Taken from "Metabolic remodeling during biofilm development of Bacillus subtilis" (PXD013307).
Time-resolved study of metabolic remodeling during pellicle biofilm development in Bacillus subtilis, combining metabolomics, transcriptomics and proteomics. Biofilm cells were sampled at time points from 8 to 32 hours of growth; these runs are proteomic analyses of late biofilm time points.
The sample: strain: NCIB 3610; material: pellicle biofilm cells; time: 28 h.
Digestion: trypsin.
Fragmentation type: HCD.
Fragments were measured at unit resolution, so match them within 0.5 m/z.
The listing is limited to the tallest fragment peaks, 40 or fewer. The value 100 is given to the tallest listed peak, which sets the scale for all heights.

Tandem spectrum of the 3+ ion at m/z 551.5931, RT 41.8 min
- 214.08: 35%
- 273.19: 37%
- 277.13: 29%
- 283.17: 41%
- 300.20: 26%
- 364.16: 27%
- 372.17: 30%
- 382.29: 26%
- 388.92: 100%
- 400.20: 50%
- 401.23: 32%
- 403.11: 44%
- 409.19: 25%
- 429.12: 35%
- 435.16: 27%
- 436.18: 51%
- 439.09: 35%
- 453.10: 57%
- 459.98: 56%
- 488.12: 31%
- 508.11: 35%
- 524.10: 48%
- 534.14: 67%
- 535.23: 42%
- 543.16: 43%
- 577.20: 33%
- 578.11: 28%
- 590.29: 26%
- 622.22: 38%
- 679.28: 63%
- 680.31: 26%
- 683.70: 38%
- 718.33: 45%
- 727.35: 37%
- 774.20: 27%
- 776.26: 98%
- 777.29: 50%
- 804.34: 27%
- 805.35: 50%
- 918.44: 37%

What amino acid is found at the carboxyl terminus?
It is arginine (R).

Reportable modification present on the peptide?
Yes, record oxidation on M2.

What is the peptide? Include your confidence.
FM(ox)NVSPANPGWFNR
Match confidence: 0.99

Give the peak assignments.
277.13 [b2-18]; 382.29 [b7(2+)]; 409.19 [b3]; 436.18 [y3]; 439.09 [b8(2+)]; 488.12 [b9(2+)]; 508.11 [b4]; 577.20 [b5-18]; 622.22 [y4]; 679.28 [y5]; 680.31 [y5 13C]; 776.26 [y6]; 777.29 [y6 13C]

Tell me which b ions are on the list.
b3, b4, b7, b8 and b9.

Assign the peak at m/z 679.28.
You are looking at y5 at m/z 679.28, which corresponds to the last 5 residues (GWFNR), charge 1+.

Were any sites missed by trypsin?
It has none.